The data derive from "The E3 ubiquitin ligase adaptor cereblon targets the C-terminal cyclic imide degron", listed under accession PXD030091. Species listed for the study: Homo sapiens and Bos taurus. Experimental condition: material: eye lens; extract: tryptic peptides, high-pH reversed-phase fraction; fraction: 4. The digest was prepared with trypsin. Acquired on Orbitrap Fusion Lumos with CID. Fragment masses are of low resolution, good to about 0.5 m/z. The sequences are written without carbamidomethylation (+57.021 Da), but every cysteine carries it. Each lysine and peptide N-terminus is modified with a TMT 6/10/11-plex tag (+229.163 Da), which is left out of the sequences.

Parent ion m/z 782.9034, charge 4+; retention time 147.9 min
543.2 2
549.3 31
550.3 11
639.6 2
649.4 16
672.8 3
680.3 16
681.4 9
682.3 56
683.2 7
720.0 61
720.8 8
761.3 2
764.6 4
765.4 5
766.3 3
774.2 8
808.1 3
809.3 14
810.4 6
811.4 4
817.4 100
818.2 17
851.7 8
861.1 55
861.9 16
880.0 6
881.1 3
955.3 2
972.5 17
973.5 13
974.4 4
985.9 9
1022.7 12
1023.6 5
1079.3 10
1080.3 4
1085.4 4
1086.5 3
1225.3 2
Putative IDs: {"LN(deam)ELHSLHVLEGWWVLYEMPNYR": "65%"}
Measured neutral mass: 3127.584 Da
What each peak is: y4 (549.3), y5 (680.3), y6 (809.3), y7 (972.5), y8 (1085.4), b13^2 (880.0), b14^3 (649.4), b15^2 (1022.7), b16^2 (1079.3), b16^3 (720.0), b17^3 (774.2), b18^2 (1225.3), b18^3 (817.4), b19^3 (861.1), b22^3 (985.9), b15^3 or b4-H2O (682.3), y4 iso1 (550.3), y5 iso1 (681.4), y6 iso1 (810.4), y7 iso1 (973.5), y8 iso1 (1086.5)